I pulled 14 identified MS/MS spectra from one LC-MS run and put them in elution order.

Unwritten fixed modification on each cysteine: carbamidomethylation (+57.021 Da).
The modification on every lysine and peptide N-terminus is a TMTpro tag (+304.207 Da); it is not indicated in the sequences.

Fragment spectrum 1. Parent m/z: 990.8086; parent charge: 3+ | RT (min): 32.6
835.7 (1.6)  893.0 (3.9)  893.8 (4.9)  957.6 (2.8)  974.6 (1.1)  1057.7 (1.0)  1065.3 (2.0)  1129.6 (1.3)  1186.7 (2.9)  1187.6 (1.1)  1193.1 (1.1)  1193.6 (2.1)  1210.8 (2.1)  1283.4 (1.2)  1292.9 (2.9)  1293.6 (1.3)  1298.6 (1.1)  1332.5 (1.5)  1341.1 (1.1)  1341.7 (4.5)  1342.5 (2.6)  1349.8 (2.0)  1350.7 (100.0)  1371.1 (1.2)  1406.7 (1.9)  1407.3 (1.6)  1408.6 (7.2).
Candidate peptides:
- ASGKEEGGCGQDEGTGGAQAQDPR | 90%
Interpreted peaks: 893.0 = b12(2+), 957.6 = b13(2+), 1186.7 = y12, 1187.6 = y12 13C, 1210.8 = b6, 1292.9 = b21(2+)

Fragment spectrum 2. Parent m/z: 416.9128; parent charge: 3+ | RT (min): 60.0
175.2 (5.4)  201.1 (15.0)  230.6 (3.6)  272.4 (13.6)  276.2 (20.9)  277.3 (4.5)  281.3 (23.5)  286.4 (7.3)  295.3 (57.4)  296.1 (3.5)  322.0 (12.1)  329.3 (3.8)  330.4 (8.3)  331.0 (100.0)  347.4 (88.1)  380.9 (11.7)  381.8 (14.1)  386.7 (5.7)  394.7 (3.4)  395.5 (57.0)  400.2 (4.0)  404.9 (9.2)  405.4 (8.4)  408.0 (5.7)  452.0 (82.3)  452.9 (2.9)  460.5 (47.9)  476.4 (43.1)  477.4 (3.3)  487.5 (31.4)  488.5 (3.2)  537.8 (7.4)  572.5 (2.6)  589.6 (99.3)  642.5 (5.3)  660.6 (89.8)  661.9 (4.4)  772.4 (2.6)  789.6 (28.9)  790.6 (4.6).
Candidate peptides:
- NGIAELATR | 99%
Interpreted peaks: 175.2 = y1, 276.2 = y2, 295.3 = y5(2+), 322.0 = b4-H2O(2+) or y6-H2O(2+), 329.3 = y3-H2O, 330.4 = y3-NH3, 331.0 = y6(2+) or b4(2+), 347.4 = y3, 395.5 = b5(2+), 452.0 = b6(2+), 460.5 = y4, 476.4 = b2, 477.4 = b2 13C, 487.5 = b7(2+), 589.6 = b3 or y5, 660.6 = y6 or b4, 789.6 = b5, 790.6 = b5 13C

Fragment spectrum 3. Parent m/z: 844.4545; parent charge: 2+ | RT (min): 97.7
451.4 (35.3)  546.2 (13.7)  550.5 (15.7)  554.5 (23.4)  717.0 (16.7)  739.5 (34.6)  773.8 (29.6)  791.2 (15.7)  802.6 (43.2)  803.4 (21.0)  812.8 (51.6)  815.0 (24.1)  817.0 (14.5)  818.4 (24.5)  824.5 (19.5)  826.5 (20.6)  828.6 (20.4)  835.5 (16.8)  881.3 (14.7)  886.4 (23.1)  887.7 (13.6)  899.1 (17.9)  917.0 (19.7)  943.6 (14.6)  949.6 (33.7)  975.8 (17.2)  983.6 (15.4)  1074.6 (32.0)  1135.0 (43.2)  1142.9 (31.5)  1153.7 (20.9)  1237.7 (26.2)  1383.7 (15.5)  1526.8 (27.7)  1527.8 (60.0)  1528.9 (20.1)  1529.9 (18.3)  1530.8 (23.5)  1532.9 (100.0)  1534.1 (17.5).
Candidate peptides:
- TEGFFGMYK | 99%
Interpreted peaks: 451.4 = y1, 739.5 = b4, 802.6 = y4, 835.5 = precursor-H2O(2+), 886.4 = b5, 943.6 = b6, 949.6 = y5, 1074.6 = b7, 1153.7 = y7, 1237.7 = b8

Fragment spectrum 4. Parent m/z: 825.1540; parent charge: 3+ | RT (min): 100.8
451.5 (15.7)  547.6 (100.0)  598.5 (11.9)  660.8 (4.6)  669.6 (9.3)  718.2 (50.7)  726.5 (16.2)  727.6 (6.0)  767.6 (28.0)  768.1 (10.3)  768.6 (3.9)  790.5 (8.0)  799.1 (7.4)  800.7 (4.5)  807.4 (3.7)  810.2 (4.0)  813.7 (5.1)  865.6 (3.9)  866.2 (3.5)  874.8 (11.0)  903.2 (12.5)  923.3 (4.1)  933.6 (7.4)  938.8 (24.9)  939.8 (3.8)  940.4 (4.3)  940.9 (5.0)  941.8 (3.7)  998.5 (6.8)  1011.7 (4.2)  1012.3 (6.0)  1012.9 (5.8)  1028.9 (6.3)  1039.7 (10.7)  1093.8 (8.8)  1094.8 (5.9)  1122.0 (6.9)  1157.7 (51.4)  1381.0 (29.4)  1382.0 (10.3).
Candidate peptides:
- LKGADPEDVITGAFK | 99%
Interpreted peaks: 451.5 = y1, 547.6 = b5(2+), 598.5 = y2, 660.8 = b7(2+), 669.6 = y3, 718.2 = b8(2+), 726.5 = y4, 727.6 = y4 13C, 767.6 = b9(2+), 865.6 = b11-H2O(2+), 874.8 = b11(2+), 903.2 = b12(2+), 938.8 = b13(2+), 1012.3 = b14(2+), 1028.9 = y14(2+), 1039.7 = y7, 1093.8 = b5, 1094.8 = b5 13C, 1381.0 = y10, 1382.0 = y10 13C

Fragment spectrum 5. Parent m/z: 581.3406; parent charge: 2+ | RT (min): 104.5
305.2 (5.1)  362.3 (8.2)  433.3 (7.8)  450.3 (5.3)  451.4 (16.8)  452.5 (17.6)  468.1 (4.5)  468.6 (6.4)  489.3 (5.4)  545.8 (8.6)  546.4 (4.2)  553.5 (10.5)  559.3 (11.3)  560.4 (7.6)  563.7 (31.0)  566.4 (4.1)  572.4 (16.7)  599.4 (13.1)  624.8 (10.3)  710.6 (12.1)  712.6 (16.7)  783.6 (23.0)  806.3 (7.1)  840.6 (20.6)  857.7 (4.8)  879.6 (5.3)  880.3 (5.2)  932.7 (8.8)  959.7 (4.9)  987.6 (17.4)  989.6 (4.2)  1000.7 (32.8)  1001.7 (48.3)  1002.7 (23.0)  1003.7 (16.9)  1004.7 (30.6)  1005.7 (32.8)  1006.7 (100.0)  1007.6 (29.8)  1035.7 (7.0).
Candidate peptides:
- FFIAGFR | 99%
Interpreted peaks: 305.2 = y2-NH3, 362.3 = y3-NH3, 433.3 = y4-NH3, 450.3 = y4, 452.5 = b1, 546.4 = y5-NH3, 572.4 = precursor-H2O(2+), 599.4 = b2, 710.6 = y6, 712.6 = b3, 783.6 = b4, 840.6 = b5, 959.7 = a6, 987.6 = b6

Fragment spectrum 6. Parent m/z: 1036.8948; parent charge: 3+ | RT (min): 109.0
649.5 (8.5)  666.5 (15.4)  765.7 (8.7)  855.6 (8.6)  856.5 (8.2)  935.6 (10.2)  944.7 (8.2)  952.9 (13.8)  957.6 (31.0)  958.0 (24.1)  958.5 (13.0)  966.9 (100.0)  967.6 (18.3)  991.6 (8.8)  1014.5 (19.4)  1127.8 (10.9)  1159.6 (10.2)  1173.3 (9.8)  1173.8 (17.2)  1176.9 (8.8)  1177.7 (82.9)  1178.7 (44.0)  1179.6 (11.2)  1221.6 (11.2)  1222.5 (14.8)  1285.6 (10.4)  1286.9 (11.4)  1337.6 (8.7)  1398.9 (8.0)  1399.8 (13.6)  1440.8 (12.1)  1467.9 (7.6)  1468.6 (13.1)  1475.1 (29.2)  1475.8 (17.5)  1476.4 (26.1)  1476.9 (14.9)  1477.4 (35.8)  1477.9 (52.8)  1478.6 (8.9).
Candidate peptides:
- MMTACDLSAITKPWEVQSK | 99%
Interpreted peaks: 649.5 = y3-NH3, 666.5 = y3, 765.7 = y4, 957.6 = b12-H2O(2+), 966.9 = b12(2+), 991.6 = y12(2+), 1014.5 = b6, 1176.9 = y15-H2O(2+), 1177.7 = y7, 1178.7 = y7 13C, 1221.6 = y16(2+), 1222.5 = b16(2+), 1285.6 = b9, 1337.6 = y18(2+), 1398.9 = b10

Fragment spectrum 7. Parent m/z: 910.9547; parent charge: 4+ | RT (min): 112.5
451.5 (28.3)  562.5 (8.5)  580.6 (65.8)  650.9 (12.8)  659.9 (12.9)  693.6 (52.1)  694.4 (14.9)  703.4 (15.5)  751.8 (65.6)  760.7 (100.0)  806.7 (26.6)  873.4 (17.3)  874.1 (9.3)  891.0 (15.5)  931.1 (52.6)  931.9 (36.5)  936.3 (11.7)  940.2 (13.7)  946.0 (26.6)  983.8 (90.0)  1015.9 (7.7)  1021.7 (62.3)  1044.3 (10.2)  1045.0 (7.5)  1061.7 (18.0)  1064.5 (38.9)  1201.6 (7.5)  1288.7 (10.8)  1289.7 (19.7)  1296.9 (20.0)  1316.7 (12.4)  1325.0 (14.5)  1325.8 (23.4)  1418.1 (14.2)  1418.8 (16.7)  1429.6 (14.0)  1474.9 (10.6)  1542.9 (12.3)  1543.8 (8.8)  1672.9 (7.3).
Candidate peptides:
- YLHTALESVSNPEDPECESEGWLLEK | 90%
Interpreted peaks: 451.5 = y1, 562.5 = y2-H2O, 580.6 = y2, 659.9 = b9(2+), 693.6 = y3, 703.4 = b10(2+), 760.7 = b11(2+), 806.7 = y4, 873.4 = b13(2+), 891.0 = y12(2+), 931.1 = b14(2+), 1044.3 = b16(2+), 1061.7 = y15(2+), 1201.6 = b8-H2O, 1296.9 = b20(2+), 1418.1 = b22(2+), 1474.9 = b23(2+)

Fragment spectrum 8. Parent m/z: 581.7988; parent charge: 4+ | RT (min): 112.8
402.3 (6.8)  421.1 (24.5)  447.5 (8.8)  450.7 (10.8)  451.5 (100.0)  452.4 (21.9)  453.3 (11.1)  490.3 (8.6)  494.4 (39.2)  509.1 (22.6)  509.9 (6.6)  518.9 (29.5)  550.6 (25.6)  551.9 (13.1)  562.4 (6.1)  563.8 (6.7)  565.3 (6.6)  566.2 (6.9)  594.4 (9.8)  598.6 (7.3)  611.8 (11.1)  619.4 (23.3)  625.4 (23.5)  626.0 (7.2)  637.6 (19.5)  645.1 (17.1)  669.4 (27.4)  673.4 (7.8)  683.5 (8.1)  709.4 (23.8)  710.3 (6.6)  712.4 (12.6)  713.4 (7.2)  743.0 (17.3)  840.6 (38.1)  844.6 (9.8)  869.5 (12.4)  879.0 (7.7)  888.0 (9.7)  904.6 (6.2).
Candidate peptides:
- AAFDMFDADGGGDISVK | 99%
Interpreted peaks: 447.5 = b2, 451.5 = y1, 452.4 = y1 13C, 494.4 = b6(2+), 518.9 = y8(2+), 550.6 = y2, 594.4 = b3, 611.8 = y10(2+), 619.4 = y3-H2O, 637.6 = y3, 645.1 = b9(2+), 669.4 = y11(2+), 673.4 = b10(2+), 709.4 = b4, 710.3 = b4 13C, 743.0 = y12(2+), 840.6 = b5, 844.6 = b14(2+), 879.0 = b15-H2O(2+), 888.0 = b15(2+), 904.6 = y6-H2O

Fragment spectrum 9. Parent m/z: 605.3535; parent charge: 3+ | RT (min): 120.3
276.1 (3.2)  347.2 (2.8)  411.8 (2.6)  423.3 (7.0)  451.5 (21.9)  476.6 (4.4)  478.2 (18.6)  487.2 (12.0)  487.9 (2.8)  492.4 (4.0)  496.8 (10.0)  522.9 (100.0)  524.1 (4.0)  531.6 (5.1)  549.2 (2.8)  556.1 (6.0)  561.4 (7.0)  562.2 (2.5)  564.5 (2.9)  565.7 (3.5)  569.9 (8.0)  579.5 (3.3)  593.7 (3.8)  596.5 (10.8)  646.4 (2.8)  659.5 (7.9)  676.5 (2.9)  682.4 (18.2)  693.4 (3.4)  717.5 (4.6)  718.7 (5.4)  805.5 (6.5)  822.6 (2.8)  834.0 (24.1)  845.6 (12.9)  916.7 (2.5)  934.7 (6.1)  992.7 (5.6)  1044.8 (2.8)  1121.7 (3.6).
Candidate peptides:
- ILQWFENQK | 99%
Interpreted peaks: 411.8 = y4(2+), 423.3 = b4(2+), 451.5 = y1, 496.8 = b5(2+), 531.6 = b2, 579.5 = y2, 659.5 = b3, 676.5 = y3-NH3, 682.4 = b8(2+), 693.4 = y3, 805.5 = y4-NH3, 822.6 = y4, 845.6 = b4, 992.7 = b5, 1121.7 = b6

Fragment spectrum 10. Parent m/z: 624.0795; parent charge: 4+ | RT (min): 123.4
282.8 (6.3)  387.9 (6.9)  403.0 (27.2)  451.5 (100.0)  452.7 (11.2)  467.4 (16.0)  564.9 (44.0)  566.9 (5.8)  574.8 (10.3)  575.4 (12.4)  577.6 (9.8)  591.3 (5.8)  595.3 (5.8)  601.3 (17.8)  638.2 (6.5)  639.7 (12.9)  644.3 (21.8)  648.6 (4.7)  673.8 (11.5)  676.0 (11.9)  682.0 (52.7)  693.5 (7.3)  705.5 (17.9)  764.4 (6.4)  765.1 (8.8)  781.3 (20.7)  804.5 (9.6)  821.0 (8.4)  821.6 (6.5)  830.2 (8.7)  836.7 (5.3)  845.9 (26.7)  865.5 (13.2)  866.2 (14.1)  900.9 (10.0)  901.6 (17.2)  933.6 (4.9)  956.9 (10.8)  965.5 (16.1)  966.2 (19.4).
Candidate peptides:
- NATNVEQSFMTMAAEIK | 95%
Interpreted peaks: 282.8 = y2(2+), 403.0 = b5(2+), 451.5 = y1, 564.9 = y2, 574.8 = b8(2+), 591.3 = b3, 648.6 = b9(2+), 673.8 = y9(2+), 693.5 = y3, 705.5 = b4, 781.3 = y11(2+), 804.5 = b5, 821.0 = b12-H2O(2+), 830.2 = b12(2+), 836.7 = y12-H2O(2+), 845.9 = y12(2+), 865.5 = b13(2+), 900.9 = b14(2+), 933.6 = b6, 965.5 = b15(2+)

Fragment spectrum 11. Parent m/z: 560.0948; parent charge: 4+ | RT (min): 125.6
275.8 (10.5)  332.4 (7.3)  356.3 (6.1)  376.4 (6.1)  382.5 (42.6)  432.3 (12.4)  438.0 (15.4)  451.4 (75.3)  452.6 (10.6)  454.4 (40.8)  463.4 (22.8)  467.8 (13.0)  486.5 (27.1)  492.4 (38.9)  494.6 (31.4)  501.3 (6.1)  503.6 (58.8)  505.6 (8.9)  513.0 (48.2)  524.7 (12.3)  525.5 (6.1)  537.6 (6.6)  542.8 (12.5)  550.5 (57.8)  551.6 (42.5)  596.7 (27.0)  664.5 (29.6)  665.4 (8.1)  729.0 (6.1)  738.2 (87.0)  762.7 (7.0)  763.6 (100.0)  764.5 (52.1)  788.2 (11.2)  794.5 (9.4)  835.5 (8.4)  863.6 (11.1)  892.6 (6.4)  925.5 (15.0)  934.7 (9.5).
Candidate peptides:
- IVFVPGCSVPLTIVK | 99%
Interpreted peaks: 275.8 = y2(2+), 332.4 = y3(2+), 451.4 = y1, 452.6 = y1 13C, 537.6 = y7(2+), 550.5 = y2, 664.5 = b3, 665.4 = b3 13C, 738.2 = y11(2+), 763.6 = b4, 764.5 = y4, 788.2 = b12(2+), 835.5 = b13-H2O(2+)

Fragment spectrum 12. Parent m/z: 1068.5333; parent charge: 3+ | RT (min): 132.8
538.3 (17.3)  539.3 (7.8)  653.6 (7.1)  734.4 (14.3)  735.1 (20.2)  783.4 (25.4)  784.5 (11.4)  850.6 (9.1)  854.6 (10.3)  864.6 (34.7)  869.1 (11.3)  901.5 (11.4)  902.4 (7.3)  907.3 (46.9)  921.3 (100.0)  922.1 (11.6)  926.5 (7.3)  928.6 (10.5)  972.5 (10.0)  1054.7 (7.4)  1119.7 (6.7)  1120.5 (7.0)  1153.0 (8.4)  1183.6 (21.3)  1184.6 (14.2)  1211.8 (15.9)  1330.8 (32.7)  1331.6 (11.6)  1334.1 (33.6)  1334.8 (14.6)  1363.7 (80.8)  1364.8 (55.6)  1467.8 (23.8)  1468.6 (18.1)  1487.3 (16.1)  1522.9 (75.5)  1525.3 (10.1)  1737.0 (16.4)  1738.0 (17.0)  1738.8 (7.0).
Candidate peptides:
- AYEDAAEEFHPYIPFFATFDSK | 99%
Interpreted peaks: 538.3 = y2, 653.6 = y3, 734.4 = b10(2+), 854.6 = b5, 864.6 = b12(2+), 869.1 = y12(2+), 901.5 = y5, 902.4 = y5 13C, 921.3 = b13(2+), 928.6 = y13-H2O(2+), 972.5 = y6, 1054.7 = b7, 1119.7 = y7, 1183.6 = b8, 1184.6 = b8 13C, 1330.8 = b9, 1331.6 = b9 13C, 1334.1 = b20(2+), 1363.7 = y9, 1364.8 = y9 13C, 1467.8 = b10, 1468.6 = b10 13C, 1737.0 = y12, 1738.0 = y12 13C

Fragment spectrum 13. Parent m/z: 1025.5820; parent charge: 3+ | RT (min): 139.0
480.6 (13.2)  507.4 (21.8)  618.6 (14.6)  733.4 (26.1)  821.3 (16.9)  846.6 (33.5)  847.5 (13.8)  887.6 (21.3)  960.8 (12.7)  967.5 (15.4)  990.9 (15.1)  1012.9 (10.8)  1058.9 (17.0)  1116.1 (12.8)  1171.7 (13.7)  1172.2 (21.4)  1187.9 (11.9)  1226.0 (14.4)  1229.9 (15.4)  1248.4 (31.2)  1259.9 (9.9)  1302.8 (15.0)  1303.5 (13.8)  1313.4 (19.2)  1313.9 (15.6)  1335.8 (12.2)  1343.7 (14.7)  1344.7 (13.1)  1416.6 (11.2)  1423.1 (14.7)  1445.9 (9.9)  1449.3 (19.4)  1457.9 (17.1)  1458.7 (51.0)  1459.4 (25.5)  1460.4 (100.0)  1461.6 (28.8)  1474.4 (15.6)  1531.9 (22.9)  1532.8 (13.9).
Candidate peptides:
- TVLDLIVEDLQSTSEDKEK | 99%
Interpreted peaks: 480.6 = b6(2+), 618.6 = b3, 733.4 = b4, 846.6 = b5, 847.5 = b5 13C, 1012.9 = y3, 1058.9 = y13(2+) or b7, 1171.7 = y15(2+), 1187.9 = b8, 1248.4 = b17(2+), 1302.8 = b9, 1343.7 = y6, 1344.7 = y6 13C, 1531.9 = y8, 1532.8 = y8 13C

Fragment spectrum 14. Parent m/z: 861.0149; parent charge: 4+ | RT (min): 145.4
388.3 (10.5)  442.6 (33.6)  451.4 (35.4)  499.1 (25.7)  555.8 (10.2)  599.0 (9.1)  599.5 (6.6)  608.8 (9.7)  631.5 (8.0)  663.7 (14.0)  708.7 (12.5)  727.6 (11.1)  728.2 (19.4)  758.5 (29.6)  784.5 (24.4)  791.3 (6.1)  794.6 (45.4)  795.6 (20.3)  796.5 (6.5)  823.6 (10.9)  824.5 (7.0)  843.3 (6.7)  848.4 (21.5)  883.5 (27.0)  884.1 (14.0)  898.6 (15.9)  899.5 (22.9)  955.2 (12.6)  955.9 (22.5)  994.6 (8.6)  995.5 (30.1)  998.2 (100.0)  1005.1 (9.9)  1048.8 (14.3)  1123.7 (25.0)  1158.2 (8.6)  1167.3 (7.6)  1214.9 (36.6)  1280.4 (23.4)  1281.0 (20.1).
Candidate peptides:
- VQVYPPVGAMSVLTQLQESLLKK | 99%
Interpreted peaks: 442.6 = y2(2+), 451.4 = y1, 499.1 = y3(2+), 555.8 = y4(2+), 599.0 = y5(2+), 631.5 = b3, 663.7 = y6(2+), 708.7 = b11-H2O(2+), 727.6 = y7(2+), 794.6 = b4, 795.6 = b4 13C, 823.6 = b13(2+), 848.4 = y9(2+), 883.5 = y2 or y19(3+), 898.6 = y10(2+), 955.2 = y11(2+), 994.6 = b16(2+), 1005.1 = y12(2+)

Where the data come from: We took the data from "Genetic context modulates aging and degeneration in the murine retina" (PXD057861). The sample was prepared from Mus musculus. Sample conditions: material: retina; mixed conditions: nine mouse strains at 4, 12 and 18 months, both sexes, plus pooled carrier channel. Digestion of the proteins employed trypsin. MS2 spectra: CID, acquired on Orbitrap Eclipse. Fragments were measured at unit resolution, so match them within 0.5 m/z.